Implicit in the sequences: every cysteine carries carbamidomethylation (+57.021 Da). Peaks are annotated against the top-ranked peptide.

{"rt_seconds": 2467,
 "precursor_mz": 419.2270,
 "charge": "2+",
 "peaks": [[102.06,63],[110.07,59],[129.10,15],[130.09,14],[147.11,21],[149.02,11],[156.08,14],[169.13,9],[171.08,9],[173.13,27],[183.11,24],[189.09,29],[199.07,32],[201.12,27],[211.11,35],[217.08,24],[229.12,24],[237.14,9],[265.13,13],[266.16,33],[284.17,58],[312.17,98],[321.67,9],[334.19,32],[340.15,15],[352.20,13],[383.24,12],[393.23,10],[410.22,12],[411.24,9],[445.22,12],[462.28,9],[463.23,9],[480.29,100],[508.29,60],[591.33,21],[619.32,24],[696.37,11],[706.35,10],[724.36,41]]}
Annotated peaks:
y4 480.29
imm. E 102.06
imm. H 110.07
y2 284.17
y6 724.36
b2-H2O 211.11
y2-H2O 266.16
internal PVH 334.19
a2 201.12
b2 229.12
y1 147.11
y5-H2O 591.33
b3-H2O 340.15
y1-H2O 129.10
y1-NH3 130.09
precursor-H2O^2 410.22
y3 383.24
y6-H2O 706.35
internal VH 237.14
y4-H2O 462.28
internal EPVH 463.23
Rank 1: LS[Formyl]EPVHK
Match probability: 0.80
Next best: [Formyl]-LSEPVHK [0.05]
Protein match: Non-selective voltage-gated ion channel 1 (POR1, P04840)
Location: 268-274
Observed mass: 836.439 Da

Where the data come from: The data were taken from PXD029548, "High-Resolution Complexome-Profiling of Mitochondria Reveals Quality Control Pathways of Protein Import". The material is from Saccharomyces cerevisiae. Sample conditions: material: isolated mitochondria; extract: digitonin-solubilised protein complexes, blue native gel slice; fraction: gel slice 113. The protease used was trypsin. MS/MS acquired on Orbitrap Exploris 480.